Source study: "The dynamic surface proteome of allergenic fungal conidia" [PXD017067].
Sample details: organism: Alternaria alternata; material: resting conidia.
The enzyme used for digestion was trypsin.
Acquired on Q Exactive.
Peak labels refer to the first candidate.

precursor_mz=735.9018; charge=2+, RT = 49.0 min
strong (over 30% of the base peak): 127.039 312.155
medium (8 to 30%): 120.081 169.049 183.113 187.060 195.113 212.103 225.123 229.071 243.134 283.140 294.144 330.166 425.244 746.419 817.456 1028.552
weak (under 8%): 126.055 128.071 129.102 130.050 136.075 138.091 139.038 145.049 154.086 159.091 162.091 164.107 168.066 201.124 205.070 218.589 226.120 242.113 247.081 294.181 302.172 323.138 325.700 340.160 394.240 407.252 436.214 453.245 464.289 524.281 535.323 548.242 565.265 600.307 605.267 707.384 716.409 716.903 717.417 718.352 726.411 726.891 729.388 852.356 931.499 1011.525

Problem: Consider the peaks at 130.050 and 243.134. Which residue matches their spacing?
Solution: The peaks are 113.084 apart, matching leucine or isoleucine (L/I) with residue mass 113.084.

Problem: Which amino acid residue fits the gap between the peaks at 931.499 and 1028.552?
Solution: gap=97.053; residue=proline (P); residue mass=97.053

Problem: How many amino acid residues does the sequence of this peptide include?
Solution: It contains 14 residues.

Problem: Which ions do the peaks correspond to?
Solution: y_2 294.181; y_4 464.289; y_5 535.323; y_7 746.419; y_8 817.456; y_9 931.499; y_10 1028.552; b_1 130.050; b_2 243.134; b_3 330.166; y_1-H2O 129.102; y_7-NH3 729.388; y_10-NH3 1011.525; b_2-H2O 225.123; b_3-H2O 312.155; b_4-H2O 425.244; a_3 302.172; prec-H2O²⁺ 726.891; internal LS-H2O 183.113; internal LS 201.124; internal PN 212.103; internal PNA 283.140; internal PNAG 340.160; internal PNAGL 453.245; immonium F 120.081

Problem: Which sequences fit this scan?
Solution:
1. (+42.01)-SLSIPNAPNAGLFK	confident, 99%

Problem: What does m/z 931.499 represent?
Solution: What appears at m/z 931.499 is y_9, namely the last 9 residues (NAPNAGLFK), charge 1+.

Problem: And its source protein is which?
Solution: Putative T-complex protein 1 subunit theta (AA0117_g2328, A0A4Q4NTP6, Alternaria alternata), residues 2 to 15; the same sequence is also encoded elsewhere (other genes: 1).

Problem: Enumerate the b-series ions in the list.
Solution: b1, b2 and b3.